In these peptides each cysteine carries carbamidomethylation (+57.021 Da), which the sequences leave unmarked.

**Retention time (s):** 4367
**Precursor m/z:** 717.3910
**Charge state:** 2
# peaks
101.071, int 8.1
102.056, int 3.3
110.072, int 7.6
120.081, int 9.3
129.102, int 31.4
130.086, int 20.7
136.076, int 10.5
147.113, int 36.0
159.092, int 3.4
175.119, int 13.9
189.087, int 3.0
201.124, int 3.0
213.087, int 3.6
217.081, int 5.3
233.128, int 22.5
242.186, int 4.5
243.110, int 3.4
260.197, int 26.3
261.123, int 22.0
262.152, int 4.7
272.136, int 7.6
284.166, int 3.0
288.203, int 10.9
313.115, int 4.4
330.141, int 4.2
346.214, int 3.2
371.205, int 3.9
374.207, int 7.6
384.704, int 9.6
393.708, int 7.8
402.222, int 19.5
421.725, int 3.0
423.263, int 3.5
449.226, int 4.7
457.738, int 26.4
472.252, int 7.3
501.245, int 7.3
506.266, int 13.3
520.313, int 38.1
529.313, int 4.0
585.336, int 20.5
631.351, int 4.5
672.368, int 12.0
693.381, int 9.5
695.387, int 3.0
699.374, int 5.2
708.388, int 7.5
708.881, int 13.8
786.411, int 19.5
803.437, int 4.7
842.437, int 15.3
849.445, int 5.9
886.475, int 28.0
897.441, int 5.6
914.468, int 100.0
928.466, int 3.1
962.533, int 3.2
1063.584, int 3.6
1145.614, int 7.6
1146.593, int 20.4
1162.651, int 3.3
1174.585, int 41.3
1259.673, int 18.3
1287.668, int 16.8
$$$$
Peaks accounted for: y1+ at 147.11, y2+ at 260.20, y3+ at 423.26, y4+ at 520.31, y7+ at 849.45, y8+ at 962.53, y9+ at 1063.58, y10+ at 1162.65, b2+ at 272.14, b3+ at 371.21, b4+ at 472.25, b5+ at 585.34, b6+ at 672.37, b7+ at 786.41, b7++ at 393.71, b8+ at 914.47, b8++ at 457.74, b9++ at 506.27, b10+ at 1174.59, b11+ at 1287.67, y1-H2O+ at 129.10, y1-NH3+ at 130.09, y2-H2O+ at 242.19, y5-NH3+ at 631.35, y10-NH3+ at 1145.61, b7-H2O++ at 384.70, b8-NH3+ at 897.44, b8-NH3++ at 449.23, a8+ at 886.48, a10+ at 1146.59, a11+ at 1259.67, precursor-H2O++ at 708.39, precursor-NH3++ at 708.88, int. VT at 201.12, int. PY-CO at 233.13, int. NQ at 243.11, int. PY at 261.12, int. SNQ at 330.14, int. PYI at 374.21, immonium Q at 101.07, immonium Y at 136.08
Best hit: S[+27.9949]RVTLSNQPYIK 55%; else [+27.9949]-SRVTLSNQPYIK 30%
Localization is not certain.
From protein: Thy-1 membrane glycoprotein (Thy1, P01831)
Location: 77-88
Protein's organism: Mus musculus

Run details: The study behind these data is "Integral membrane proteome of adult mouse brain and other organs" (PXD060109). Biological source: Mus musculus. The proteins underwent trypsin digestion.